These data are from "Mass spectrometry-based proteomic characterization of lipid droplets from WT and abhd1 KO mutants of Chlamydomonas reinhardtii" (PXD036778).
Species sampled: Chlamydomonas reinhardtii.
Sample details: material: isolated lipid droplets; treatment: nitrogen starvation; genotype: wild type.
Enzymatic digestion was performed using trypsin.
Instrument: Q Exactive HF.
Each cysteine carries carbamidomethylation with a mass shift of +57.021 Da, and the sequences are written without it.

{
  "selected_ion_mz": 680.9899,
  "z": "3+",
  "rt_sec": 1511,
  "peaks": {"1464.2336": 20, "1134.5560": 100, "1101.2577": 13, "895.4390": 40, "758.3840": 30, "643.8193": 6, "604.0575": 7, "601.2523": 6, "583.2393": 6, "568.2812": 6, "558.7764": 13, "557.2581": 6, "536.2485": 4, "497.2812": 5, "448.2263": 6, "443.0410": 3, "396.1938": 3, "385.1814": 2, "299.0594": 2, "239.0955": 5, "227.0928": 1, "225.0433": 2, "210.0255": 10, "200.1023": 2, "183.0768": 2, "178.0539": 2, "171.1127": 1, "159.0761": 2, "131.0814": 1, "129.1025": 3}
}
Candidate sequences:
  ASSDVSATTSPAAHSSSPGAPR (prob. 60%)
Peak labels:
- a2, 131.0814
- b2, 159.0761
- y9 2+, 448.2263
- y5, 497.2812
- y12-H2O 2+, 558.7764
- y8, 758.3840
- y9, 895.4390
- y12, 1134.5560